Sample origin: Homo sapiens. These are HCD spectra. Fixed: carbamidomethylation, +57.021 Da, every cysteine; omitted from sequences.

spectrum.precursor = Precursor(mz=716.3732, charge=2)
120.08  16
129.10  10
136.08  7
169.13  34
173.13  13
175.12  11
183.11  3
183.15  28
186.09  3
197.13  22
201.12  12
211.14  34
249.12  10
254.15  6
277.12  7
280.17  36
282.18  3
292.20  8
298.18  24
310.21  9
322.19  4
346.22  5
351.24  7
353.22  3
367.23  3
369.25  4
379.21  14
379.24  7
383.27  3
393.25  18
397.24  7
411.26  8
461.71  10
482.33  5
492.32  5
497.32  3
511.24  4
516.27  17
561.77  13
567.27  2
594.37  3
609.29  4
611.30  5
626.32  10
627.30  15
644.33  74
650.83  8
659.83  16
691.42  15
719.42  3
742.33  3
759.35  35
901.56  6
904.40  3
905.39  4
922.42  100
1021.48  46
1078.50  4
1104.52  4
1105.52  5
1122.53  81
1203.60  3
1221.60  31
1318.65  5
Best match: LPVTVYDQHGFR
Reliability: almost certain, 99%
Modifications: none | Theoretical neutral mass: 1430.7306 Da | Backbone bonds with an ion: 11 of 11 | From protein: ADP-ribosylation factor-binding protein GGA1 (GGA1, Q9UJY5) | Position in protein: 513-524
Annotated peaks:
120.08  16 [imm F]
129.10  10 [?]
136.08  7 [imm Y]
169.13  34 [PV-28 internal]
173.13  13 [VT-28 internal]
175.12  11 [y(1)]
183.11  3 [VT-18 internal]
183.15  28 [a(2)]
186.09  3 [?]
197.13  22 [PV internal]
201.12  12 [VT internal]
211.14  34 [b(2)]
249.12  10 [?]
254.15  6 [?]
277.12  7 [?]
280.17  36 [PVT-18 internal]
282.18  3 [?]
292.20  8 [b(3)-18]
298.18  24 [PVT internal]
310.21  9 [b(3)]
322.19  4 [y(2)]
346.22  5 [?]
351.24  7 [?]
353.22  3 [?]
367.23  3 [?]
369.25  4 [?]
379.21  14 [y(3)]
379.24  7 [?]
383.27  3 [a(4)]
393.25  18 [b(4)-18]
397.24  7 [PVTV internal]
411.26  8 [b(4)]
461.71  10 [y(7)^2]
482.33  5 [?]
492.32  5 [b(5)-18]
497.32  3 [?]
511.24  4 [y(8)^2]
516.27  17 [y(4)]
561.77  13 [y(9)^2]
567.27  2 [?]
594.37  3 [?]
609.29  4 [?]
611.30  5 [y(10)^2]
626.32  10 [?]
627.30  15 [y(5)-17]
644.33  74 [y(5)]
650.83  8 [y(11)-18^2]
659.83  16 [y(11)^2]
691.42  15 [?]
719.42  3 [?]
742.33  3 [y(6)-17]
759.35  35 [y(6)]
901.56  6 [?]
904.40  3 [y(7)-18]
905.39  4 [y(7)-17]
922.42  100 [y(7)]
1021.48  46 [y(8)]
1078.50  4 [?]
1104.52  4 [y(9)-18]
1105.52  5 [y(9)-18 13C]
1122.53  81 [y(9)]
1203.60  3 [y(10)-18]
1221.60  31 [y(10)]
1318.65  5 [y(11)]